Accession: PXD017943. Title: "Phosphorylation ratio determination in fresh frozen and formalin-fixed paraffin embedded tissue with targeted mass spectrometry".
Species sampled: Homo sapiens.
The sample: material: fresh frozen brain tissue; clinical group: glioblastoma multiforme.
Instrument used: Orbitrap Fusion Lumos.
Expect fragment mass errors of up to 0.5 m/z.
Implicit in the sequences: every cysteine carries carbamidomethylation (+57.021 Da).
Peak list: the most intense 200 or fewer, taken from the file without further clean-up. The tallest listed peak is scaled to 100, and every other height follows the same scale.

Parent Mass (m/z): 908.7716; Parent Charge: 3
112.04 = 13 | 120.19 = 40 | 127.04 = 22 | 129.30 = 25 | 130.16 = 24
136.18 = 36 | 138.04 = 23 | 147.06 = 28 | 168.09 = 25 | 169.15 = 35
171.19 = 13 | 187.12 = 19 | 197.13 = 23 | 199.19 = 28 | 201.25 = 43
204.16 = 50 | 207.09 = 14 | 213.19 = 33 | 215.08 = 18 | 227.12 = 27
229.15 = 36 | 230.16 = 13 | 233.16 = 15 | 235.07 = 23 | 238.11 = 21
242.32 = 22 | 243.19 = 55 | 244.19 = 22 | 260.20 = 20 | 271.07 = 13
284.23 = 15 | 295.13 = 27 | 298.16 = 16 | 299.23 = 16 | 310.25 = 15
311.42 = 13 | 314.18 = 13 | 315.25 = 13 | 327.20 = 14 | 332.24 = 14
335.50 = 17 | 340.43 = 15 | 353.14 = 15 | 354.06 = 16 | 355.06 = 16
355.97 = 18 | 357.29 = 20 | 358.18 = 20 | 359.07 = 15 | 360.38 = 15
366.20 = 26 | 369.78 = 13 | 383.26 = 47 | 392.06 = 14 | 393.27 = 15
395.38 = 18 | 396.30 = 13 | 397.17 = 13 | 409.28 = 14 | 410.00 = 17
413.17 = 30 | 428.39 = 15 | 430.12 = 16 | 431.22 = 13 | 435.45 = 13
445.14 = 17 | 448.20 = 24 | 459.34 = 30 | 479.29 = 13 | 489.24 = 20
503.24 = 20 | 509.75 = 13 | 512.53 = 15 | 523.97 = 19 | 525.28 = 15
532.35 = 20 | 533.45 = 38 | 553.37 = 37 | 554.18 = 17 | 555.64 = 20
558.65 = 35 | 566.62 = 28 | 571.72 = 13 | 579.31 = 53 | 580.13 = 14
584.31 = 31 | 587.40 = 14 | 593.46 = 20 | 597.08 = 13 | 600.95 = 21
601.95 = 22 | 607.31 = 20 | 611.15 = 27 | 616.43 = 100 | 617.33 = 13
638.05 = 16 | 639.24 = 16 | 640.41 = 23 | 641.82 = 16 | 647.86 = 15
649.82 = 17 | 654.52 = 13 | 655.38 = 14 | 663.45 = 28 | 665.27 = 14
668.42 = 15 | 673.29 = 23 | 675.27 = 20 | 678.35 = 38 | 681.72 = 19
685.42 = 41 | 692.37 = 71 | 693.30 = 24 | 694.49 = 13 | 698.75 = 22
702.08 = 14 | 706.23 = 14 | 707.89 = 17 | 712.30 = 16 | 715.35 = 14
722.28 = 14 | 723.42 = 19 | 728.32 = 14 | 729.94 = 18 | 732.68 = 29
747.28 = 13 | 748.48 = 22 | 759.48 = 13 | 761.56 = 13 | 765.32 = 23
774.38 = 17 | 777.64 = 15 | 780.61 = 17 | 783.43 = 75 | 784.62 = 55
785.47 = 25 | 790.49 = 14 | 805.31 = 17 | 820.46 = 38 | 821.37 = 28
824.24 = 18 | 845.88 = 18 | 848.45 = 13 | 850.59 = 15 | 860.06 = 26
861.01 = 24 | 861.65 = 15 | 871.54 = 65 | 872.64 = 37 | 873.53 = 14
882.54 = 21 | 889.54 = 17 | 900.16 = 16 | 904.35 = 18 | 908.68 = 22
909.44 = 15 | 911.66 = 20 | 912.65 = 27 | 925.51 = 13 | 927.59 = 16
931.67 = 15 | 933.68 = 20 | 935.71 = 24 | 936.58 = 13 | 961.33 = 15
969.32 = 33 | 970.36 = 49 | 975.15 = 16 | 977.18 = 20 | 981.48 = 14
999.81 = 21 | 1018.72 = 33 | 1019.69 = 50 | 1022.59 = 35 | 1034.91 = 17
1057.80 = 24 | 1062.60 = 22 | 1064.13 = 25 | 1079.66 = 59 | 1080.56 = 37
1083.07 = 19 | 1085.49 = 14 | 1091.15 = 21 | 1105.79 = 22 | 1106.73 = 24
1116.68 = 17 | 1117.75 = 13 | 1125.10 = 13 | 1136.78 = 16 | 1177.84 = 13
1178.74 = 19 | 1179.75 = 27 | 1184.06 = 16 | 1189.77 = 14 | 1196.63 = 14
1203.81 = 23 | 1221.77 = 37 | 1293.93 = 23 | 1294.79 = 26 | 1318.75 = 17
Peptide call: VPADPVLQDSGVDLDSFSVS(+79.97)PASTLK
Probability correct: 0.98
Molecular formula: C116H187N28O45P
Monoisotopic mass: 2723.2943 Da
Matched intensity: 22%
Bond coverage: 13 of 25
Taxon: Homo sapiens
Precursor neutral mass: 2723.293 Da
Stretches of unproven order: V1-P2, A3-D4, P5-V6, D9-S10, D13-D15, F17-S18, P21-K26
Ions assigned:
616.43  y6
783.43  y7
882.54  y8
1116.68  y10
197.13  b2
383.26  b4
579.31  b6
692.37  b7
820.46  b8
1022.59  b10
1079.66  b11
1178.74  b12
761.56  b15^2
685.42  y7-H3PO4
871.54  y9-H3PO4
553.37  y11-H3PO4^2
1062.60  b11-NH3
169.15  a2
260.20  y2 or y5^2
120.19  immonium F
580.13  b6 isotope
617.33  y6 isotope
693.30  b7 isotope
872.64  y9-H3PO4 isotope
1080.56  b11 isotope
1117.75  y10 isotope